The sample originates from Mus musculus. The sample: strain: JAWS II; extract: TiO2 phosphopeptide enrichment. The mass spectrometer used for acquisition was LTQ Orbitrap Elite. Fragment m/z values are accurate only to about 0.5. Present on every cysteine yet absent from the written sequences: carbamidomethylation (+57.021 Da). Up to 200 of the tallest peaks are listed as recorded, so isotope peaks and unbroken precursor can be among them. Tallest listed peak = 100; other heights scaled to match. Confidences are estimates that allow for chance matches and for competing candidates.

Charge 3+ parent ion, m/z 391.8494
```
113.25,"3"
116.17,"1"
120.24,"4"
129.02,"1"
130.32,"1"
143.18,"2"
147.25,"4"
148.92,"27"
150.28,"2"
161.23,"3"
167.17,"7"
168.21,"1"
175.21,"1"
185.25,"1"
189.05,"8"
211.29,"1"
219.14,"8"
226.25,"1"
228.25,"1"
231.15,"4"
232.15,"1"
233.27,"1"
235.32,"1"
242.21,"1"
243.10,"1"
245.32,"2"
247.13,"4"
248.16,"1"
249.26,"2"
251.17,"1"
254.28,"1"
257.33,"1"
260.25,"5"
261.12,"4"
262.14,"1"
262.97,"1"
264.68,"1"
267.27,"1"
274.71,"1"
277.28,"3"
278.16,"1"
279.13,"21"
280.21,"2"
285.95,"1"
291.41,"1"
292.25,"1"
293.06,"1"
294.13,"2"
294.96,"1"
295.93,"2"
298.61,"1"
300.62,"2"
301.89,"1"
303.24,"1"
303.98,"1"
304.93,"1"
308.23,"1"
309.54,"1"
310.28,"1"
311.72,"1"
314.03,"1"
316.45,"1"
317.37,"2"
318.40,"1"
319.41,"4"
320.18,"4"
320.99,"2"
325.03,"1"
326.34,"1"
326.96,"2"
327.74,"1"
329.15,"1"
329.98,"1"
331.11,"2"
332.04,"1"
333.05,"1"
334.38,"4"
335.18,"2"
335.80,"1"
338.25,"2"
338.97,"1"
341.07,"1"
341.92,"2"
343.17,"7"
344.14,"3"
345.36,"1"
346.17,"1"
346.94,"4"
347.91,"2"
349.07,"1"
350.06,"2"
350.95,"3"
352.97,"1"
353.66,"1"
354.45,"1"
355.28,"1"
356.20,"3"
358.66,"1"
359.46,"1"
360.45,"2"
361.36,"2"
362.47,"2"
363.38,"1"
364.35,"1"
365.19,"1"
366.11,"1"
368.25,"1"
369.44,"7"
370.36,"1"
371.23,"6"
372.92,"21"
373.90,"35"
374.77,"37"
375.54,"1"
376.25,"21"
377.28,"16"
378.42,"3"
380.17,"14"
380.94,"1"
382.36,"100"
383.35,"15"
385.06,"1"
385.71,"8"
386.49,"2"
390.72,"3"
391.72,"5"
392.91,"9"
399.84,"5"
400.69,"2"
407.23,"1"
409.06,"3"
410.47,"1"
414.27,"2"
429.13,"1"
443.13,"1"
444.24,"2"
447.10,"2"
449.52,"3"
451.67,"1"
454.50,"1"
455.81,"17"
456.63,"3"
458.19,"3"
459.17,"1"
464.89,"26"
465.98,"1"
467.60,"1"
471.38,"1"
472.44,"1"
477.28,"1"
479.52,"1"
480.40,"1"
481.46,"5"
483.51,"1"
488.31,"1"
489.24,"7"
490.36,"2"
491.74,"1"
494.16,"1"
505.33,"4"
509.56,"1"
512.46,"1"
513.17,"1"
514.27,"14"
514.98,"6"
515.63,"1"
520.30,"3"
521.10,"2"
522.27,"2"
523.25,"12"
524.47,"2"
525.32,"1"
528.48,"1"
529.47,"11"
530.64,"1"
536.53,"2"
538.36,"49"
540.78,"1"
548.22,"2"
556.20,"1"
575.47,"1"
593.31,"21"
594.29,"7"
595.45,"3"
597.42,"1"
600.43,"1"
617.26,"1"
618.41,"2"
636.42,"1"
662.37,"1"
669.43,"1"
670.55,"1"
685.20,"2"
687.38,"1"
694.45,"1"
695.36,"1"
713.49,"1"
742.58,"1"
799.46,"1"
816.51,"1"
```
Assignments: y1 at 147.25 | y2 at 260.25 | y4 at 538.36 | b2 at 279.13 | b3 at 376.25 | b4 at 489.24 | b8^2 at 514.27 | immonium F at 120.24 | b4 M+1 at 490.36
Possible identities: {"T[Phospho]PPIFT[Phospho]PLK": 0.90}
PTMs: phosphorylation on T1 and phosphorylation on T6
Calculated mass: 1172.5284 Da
Explained intensity: 16%
Cleavages seen: 6 of 8
Protein's organism: Mus musculus
Precursor neutral mass: 1172.526 Da